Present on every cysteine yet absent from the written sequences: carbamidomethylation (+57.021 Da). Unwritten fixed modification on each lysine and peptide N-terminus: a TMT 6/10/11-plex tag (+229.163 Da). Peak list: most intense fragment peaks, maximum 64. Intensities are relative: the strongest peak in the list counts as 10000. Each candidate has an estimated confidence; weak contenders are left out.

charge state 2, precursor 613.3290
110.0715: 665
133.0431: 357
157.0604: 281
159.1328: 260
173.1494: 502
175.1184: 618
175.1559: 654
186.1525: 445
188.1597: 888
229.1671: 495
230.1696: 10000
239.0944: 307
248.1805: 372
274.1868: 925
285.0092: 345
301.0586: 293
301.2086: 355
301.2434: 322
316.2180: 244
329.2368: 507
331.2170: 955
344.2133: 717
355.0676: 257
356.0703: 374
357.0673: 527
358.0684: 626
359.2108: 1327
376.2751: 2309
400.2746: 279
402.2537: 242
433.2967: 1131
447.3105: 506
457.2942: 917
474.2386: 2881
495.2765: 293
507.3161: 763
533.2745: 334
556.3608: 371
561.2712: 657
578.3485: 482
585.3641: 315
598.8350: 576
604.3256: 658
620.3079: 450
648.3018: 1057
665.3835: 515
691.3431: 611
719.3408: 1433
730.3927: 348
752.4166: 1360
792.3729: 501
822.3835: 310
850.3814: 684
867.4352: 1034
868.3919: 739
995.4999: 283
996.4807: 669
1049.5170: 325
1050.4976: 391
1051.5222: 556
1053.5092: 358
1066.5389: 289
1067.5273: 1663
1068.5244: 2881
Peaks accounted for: 376.2751 y1 +K, 507.3161 y2 +M, 578.3485 y3 +A, 665.3835 y4 +S, 752.4166 y5 +S, 867.4352 y6 +D, 359.2108 b1 +E, 474.2386 b2 +D, 561.2712 b3 +S, 648.3018 b4 +S, 719.3408 b5 +A, 850.3814 b6 +M, 331.2170 a1, 533.2745 a3, 620.3079 a4, 691.3431 a5, 822.3835 a6, 604.3256 prec-H2O^2+, 230.1696 cleaved tag
Sequence: EDSSAMK
Confidence: confident, 99%
Molecular formula: C45[13C]8H90N10[15N]2O18S | Theoretical neutral mass: 1224.6426 Da | Cleavages seen: 6 of 6 | Source protein: Pregnancy zone protein (LOC506828, F1MJK3) | Position in protein: 735-741 | Measured neutral mass: 1224.643 Da | Order not shown by the fragments: none

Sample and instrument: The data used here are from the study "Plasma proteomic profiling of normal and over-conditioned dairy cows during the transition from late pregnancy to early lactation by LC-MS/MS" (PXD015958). Sample from Bos taurus. The sample: strain: Holstein; material: blood plasma. Digestion protease: trypsin. Spectrometer: Q Exactive Plus.